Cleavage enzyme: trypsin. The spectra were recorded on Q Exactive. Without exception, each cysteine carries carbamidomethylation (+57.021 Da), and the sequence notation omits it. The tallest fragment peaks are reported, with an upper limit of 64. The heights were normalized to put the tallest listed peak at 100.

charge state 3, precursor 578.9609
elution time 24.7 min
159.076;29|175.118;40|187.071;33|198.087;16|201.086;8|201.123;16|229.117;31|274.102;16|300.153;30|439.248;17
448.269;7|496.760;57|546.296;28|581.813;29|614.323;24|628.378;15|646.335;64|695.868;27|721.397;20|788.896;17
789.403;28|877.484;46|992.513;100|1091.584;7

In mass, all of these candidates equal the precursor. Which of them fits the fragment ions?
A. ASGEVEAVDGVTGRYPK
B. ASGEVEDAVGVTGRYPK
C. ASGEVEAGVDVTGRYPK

Candidate A.

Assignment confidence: confident, 99%
Fragment matches: y(6) at 721.40, y(8) at 877.48, y(8)^2+ at 439.25, y(9) at 992.51, y(9)^2+ at 496.76, y(10) at 1091.58, y(10)^2+ at 546.30, y(11)^2+ at 581.81, y(12)^2+ at 646.34, y(13)^2+ at 695.87, y(15)^2+ at 788.90, b(2) at 159.08, b(3)-H2O at 198.09, int(GE) at 187.07, int(EA) at 201.09, int(VT) at 201.12, int(EV) at 229.12, int(SGE) at 274.10, int(VEA) at 300.15, y(15)^2+ iso1 at 789.40